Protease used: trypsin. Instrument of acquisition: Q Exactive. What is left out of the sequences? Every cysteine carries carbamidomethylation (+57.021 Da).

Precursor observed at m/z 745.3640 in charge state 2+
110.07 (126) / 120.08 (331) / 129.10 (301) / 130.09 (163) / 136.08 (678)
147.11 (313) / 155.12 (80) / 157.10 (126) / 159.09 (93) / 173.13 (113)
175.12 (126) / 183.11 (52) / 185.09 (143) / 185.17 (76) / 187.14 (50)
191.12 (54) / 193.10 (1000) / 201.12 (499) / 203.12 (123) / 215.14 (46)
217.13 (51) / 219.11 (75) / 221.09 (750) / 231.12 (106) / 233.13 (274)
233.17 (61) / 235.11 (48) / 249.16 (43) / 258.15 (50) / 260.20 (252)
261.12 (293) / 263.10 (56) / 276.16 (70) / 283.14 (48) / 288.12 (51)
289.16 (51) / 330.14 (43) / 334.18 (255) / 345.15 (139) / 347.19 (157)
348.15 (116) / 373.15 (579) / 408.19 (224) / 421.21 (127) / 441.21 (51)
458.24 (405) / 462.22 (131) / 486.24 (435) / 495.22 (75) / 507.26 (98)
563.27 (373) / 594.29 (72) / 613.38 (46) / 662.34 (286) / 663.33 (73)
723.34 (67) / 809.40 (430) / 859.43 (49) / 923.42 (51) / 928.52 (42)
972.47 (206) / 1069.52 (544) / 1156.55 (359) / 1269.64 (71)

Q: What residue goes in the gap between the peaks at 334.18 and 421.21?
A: The step is 87.03; serine (S) has residue mass 87.03 and matches it.

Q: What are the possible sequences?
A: GYISPYFVTDAEK, probability 0.99

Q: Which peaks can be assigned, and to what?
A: 120.08: immonium F; 129.10: y1-H2O+; 130.09: y1-NH3+; 136.08: immonium Y; 147.11: y1+; 157.10: int. SP-CO; 173.13: int. IS-CO; 183.11: int. IS-H2O; 185.09: int. SP; 193.10: a2+; 201.12: int. IS; 221.09: b2+; 233.13: int. PY-CO; 258.15: y2-H2O+; 261.12: int. PY; 276.16: y2+; 288.12: int. TDA; 330.14: int. SPY-H2O; 334.18: b3+; 347.19: y3+; 348.15: int. SPY; 408.19: int. PYF; 421.21: b4+; 462.22: y4+; 495.22: int. SPYF; 507.26: int. PYFV; 563.27: y5+; 662.34: y6+; 723.34: int. PYFVTD; 809.40: y7+; 972.47: y8+; 1069.52: y9+; 1156.55: y10+; 1269.64: y11+

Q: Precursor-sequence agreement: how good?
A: Referenced to the computed m/z of 745.3641, the error is -0.1 ppm.

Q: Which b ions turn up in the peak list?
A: b2, b3 and b4.

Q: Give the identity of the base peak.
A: m/z 193.10 is labelled a2+, which refers to the first 2 residues (GY), charge 1+, minus CO.

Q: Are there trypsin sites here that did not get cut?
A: None present.